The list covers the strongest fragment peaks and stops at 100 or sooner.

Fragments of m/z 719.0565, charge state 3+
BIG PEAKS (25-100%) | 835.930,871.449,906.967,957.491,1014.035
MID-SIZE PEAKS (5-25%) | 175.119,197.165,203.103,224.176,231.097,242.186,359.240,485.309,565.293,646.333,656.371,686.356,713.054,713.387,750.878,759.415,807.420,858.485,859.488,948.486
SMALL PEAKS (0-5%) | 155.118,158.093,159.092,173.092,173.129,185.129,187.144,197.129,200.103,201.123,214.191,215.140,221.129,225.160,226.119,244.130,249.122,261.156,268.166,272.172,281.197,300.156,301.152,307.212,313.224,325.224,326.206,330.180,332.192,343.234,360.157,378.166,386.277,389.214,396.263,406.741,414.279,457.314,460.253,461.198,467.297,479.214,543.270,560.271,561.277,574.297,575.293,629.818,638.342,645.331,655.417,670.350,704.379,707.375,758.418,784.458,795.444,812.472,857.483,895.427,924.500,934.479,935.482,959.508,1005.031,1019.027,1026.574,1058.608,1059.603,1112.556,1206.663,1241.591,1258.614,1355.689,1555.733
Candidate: KLTAAGLEIEGMERPAEALR
Probability: 99%
Formula: C92H159N27O30S
Theoretical neutral mass: 2154.1467 Da
Mass error: +0.5 ppm
Backbone bonds with an ion: 15 of 19
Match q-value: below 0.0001
Source protein: Phenylalanine--tRNA ligase beta subunit (pheT, Q1D6D9)
Location: 35-54
Residues whose order the peaks leave open: G11-E13, P15-E17
Fragment assignments: 957.491 y18++; 835.930 y15++; 1014.035 y19++; 871.449 y16++; 906.967 y17++; 565.293 y10++; 242.186 b2; 713.387 prec-NH3+++; 175.119 y1; 686.356 y12++; 750.878 y13++; 713.054 prec-H2O+++; 359.240 y3; 656.371 y6; 224.176 b2-H2O; 807.420 y14++; 948.486 y18-H2O++; 485.309 b5; 185.129 internal AL; 343.234 b3; 225.160 b2-NH3; 406.741 y7++; 1005.031 y19-H2O++; 1112.556 y10-NH3; 214.191 a2; 457.314 a5; 629.818 y11++; 173.092 internal TA; 1241.591 y11-NH3; 655.417 b7; 784.458 b8; 215.140 internal LT; 812.472 y7; 244.130 internal TAA; 396.263 b4-H2O; 300.156 internal GLE; 795.444 y7-NH3; 226.119 internal TAA-H2O; 197.129 internal LT-H2O; 301.152 internal TAAG; 467.297 b5-H2O; 187.144 internal LT-CO; 1026.574 b10; 1258.614 y11; 934.479 b18++; 325.224 b3-H2O; 158.093 y1-NH3; 200.103 internal AAG; 326.206 b3-NH3
Apparently also in the isolation window: TEFTVVLANAGANK [z=2] - 231.097 b2; 261.156 y2; 332.192 y3; 378.166 b3; 389.214 y4; 460.253 y5; 479.214 b4; 574.297 y6; 645.331 y7; 758.418 y8; 857.483 y9

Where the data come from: The sample comes from Myxococcus xanthus DK 1622. Recorded for this sample: strain: DK1622 derivative. The digesting enzyme was trypsin. Data acquired on Q Exactive.